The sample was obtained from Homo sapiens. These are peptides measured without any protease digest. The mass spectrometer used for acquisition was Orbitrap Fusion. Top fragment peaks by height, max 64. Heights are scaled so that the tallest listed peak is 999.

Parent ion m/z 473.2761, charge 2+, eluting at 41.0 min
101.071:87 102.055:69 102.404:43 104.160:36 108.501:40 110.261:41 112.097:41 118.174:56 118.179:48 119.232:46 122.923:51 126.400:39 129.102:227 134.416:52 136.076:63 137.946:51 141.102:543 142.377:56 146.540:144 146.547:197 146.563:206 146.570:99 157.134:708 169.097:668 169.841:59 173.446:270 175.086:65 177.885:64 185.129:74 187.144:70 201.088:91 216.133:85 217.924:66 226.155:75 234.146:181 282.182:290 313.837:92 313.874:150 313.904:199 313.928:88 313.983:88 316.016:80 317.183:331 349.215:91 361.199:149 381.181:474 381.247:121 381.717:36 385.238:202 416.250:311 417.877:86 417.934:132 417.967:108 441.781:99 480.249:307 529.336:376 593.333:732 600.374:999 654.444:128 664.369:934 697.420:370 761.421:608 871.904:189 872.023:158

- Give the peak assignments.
  y1-H2O+ 129.102
a2+ 157.134
b2+ 185.129
y2-H2O+ 216.133
y2+ 234.146
b3+ 282.182
y3-CH4SO+ 317.183
y3+ 381.181
y4-CH4SO+ 416.250
y4+ 480.249
y5-CH4SO+ 529.336
y5+ 593.333
y6-CH4SO+ 600.374
y6+ 664.369
y7+ 761.421

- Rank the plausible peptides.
  ALPALVM(+15.99)SK
Estimated probability: 99%
Runners-up: none